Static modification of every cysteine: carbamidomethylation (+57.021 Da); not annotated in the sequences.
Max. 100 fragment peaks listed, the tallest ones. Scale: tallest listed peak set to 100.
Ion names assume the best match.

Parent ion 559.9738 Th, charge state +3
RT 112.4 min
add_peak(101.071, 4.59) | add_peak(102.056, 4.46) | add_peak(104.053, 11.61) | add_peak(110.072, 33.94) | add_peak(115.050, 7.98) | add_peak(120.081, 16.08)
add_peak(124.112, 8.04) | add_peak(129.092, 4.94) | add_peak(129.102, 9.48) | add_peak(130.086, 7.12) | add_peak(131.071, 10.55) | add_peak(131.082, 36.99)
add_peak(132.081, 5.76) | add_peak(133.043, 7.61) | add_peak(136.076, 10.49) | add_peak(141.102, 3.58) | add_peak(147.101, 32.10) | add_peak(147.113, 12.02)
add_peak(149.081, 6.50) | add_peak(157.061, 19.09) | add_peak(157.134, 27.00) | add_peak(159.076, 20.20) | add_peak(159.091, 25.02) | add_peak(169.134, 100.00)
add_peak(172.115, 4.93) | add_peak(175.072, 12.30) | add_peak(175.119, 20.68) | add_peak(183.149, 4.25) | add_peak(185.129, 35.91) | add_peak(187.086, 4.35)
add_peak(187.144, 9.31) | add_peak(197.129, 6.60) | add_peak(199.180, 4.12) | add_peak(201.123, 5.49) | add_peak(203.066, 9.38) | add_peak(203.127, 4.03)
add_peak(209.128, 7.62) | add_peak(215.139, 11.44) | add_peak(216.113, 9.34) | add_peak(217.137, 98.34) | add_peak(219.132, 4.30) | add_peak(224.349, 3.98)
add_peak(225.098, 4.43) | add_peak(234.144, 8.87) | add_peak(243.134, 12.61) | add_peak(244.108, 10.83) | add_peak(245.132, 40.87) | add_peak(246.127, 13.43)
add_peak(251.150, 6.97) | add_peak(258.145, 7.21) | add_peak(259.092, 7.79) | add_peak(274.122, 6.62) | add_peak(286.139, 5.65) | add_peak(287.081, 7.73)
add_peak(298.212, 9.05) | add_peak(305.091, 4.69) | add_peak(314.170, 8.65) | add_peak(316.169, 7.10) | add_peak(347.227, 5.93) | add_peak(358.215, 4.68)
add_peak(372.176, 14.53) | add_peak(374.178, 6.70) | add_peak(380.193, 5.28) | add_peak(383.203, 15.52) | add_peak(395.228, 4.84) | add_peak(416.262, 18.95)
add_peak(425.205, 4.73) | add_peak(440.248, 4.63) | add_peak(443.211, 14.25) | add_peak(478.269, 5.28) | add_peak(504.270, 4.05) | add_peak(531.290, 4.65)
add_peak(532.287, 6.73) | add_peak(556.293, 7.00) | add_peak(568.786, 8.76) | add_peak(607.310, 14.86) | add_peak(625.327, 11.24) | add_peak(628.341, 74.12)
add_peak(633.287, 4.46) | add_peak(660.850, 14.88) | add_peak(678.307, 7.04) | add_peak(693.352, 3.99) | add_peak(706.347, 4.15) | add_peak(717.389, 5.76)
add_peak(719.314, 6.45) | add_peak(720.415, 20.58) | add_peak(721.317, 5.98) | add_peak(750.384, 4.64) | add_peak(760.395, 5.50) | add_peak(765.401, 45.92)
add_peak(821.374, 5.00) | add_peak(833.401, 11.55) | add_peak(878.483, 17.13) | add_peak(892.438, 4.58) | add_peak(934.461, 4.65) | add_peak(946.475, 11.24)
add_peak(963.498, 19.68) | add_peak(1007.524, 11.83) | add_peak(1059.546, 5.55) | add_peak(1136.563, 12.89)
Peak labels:
175.119  y1 +R
416.262  y3 +QL
531.290  y4 +D
628.341  y5 +P
765.401  y6 +H
383.203  y6 2+
878.483  y7 +I
1007.524  y8 +E
504.270  y8 2+
1136.563  y9 +E
568.786  y9 2+
625.327  y10 2+ +L
660.850  y11 2+ +A
717.389  y12 2+ +I
245.132  b2 +LM
358.215  b3 +I
217.137  a2
298.212  internal-IAL
314.170  internal-ALE
316.169  internal-MIA
372.176  internal-LEE
380.193  internal-EIH
443.211  internal-ALEE
101.071  immonium Q
102.056  immonium E
104.053  immonium M
110.072  immonium H
Candidates:
  LMIALEEIHPDQLR (high)
Modified residues: none | Chemical formula: C74H124N20O22S | Calculated monoisotopic mass: 1676.8920 Da | Precursor error: +4.5 ppm | Intensity explained: 40% | Precursor neutral mass: 1676.900 Da

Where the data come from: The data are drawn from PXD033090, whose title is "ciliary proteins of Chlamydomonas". The sample is from Chlamydomonas reinhardtii. Conditions of this sample: strain: 21gr (CC-1690, mt+); genotype: wild type; material: cilia. Proteins were proteolysed with trypsin. MS instrument: Q Exactive HF | fragmentation: HCD.